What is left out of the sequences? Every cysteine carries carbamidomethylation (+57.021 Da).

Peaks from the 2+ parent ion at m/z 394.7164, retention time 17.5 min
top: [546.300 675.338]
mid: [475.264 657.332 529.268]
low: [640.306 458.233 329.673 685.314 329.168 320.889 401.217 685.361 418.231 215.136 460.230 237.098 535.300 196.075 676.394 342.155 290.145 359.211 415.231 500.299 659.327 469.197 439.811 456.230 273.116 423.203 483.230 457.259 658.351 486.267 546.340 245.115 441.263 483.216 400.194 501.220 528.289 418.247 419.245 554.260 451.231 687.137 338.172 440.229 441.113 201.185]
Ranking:
  IEAGKDR - confident
Modified residues: none
Elemental formula: C32H57N11O12
Calculated monoisotopic mass: 787.4188 Da
Share of listed intensity explained: 69%
Bond coverage: 5 of 6
From protein: Transporter (SAMN05444388_102590, A0A1M5JLB0)
Species: Flavobacterium johnsoniae
Neutral mass: 787.418 Da
Cleavage: one end was not made by the enzyme
Residues the ladder does not order: D6-R7
Peak labels:
m/z 215.136: a2
m/z 273.116: y2-NH3
m/z 290.145: y2
m/z 329.168: y6-H2O++
m/z 338.172: y6++
m/z 401.217: y3-NH3
m/z 418.247: y3
m/z 457.259: y4-H2O
m/z 458.233: y4-NH3
m/z 475.264: y4
m/z 528.289: y5-H2O
m/z 529.268: y5-NH3
m/z 546.300: y5
m/z 657.332: y6-H2O
m/z 675.338: y6

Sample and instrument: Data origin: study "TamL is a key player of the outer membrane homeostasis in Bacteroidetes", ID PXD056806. organism=Flavobacterium johnsoniae. The study asks what the TamA-like lipoprotein TamL does in the Bacteroidota Flavobacterium johnsoniae, using an IPTG-controlled TamL depletion strain. Cells were grown with IPTG (TamL expressed) or without it (TamL depleted), and outer membrane fractions and outer membrane vesicles were compared by label-free proteomics, with lipidomics and pull-downs as further analyses. Sample details: medium: CYE medium. The peptides result from digestion with trypsin. Instrument | timsTOF Pro.